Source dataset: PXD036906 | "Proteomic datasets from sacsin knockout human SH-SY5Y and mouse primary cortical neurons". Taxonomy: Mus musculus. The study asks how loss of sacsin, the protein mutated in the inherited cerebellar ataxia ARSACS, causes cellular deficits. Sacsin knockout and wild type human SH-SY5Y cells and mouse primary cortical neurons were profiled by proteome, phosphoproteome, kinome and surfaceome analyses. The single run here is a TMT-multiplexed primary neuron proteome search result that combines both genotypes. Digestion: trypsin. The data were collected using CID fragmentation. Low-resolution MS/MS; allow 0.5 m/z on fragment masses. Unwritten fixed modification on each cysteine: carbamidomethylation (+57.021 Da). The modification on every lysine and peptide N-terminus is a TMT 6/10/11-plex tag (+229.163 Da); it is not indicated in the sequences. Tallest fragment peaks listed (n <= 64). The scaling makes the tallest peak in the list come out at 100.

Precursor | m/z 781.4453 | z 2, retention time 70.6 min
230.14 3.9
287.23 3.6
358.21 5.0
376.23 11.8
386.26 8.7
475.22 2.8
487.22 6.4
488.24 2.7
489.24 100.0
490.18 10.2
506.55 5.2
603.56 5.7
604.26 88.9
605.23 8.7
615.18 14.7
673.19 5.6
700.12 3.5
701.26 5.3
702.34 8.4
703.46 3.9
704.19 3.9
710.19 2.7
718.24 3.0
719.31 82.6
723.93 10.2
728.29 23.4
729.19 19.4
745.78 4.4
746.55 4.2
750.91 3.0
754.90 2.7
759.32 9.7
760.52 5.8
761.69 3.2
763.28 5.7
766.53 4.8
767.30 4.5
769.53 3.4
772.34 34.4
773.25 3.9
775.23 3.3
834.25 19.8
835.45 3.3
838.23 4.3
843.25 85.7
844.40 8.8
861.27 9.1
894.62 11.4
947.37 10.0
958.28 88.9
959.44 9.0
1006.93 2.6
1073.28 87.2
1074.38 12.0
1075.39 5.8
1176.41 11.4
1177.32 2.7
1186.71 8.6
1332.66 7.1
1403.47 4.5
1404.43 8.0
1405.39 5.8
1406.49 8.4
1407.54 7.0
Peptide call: GVTQIDN[Deamidated]DLK
ID confidence: 99%
Modified residues: deamidation on N7; Calculated monoisotopic mass: 1560.8765 Da; Backbone bonds with an ion: 9 of 9; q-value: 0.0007; Protein match: V-type proton ATPase subunit C 1 (Atp6v1c1, Q9Z1G3); Position in protein: 128-137; Residues whose order the peaks leave open: none
Labelled peaks:
376.23 → y1
489.24 → y2
604.26 → y3
719.31 → y4
834.25 → y5
947.37 → y6
1176.41 → y8
287.23 → b1
386.26 → b2
487.22 → b3
615.18 → b4
728.29 → b5
843.25 → b6
958.28 → b7
1073.28 → b8
1186.71 → b9
701.26 → y4-18
702.34 → y4-17
710.19 → b5-18
772.34 → precursor-18(2+)
488.24 → b3 13C
490.18 → y2 13C
605.23 → y3 13C
703.46 → y4-17 13C
844.40 → b6 13C
959.44 → b7 13C
1074.38 → b8 13C
1177.32 → y8 13C